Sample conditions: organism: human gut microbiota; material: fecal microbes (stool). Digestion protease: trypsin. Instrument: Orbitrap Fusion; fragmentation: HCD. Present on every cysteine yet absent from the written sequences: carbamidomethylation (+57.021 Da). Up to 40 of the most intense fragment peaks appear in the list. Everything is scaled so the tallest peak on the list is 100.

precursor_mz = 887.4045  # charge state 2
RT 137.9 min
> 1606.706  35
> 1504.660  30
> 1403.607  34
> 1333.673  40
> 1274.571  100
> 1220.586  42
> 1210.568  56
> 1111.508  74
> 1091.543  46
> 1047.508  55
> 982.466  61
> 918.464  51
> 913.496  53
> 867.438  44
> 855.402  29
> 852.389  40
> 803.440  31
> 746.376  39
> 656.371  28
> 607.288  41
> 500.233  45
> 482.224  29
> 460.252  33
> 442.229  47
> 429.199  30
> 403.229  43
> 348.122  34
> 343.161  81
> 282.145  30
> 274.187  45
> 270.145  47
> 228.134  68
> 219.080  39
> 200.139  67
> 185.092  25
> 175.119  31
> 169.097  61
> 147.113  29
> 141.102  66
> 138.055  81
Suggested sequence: APTTEYEDFIM[Oxidation]GEVR [confident]
PTMs: oxidation on M11; Chemical formula: C77H116N18O28S; Precursor error: +1.0 ppm; Bonds covered: 12 of 14; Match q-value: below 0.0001; Measured neutral mass: 1772.794 Da
Explained peaks: 175.119: y1; 274.187: y2; 403.229: y3; 460.252: y4; 607.288: y5; 867.438: y7; 982.466: y8; 1111.508: y9; 1274.571: y10; 1403.607: y11; 1504.660: y12; 169.097: b2; 270.145: b3; 500.233: b5; 656.371: y6-CH4SO; 803.440: y7-CH4SO; 918.464: y8-CH4SO; 1047.508: y9-CH4SO; 1210.568: y10-CH4SO; 482.224: b5-H2O; 141.102: a2; 855.402: prec-CH4SO++; 429.199: PTTE internal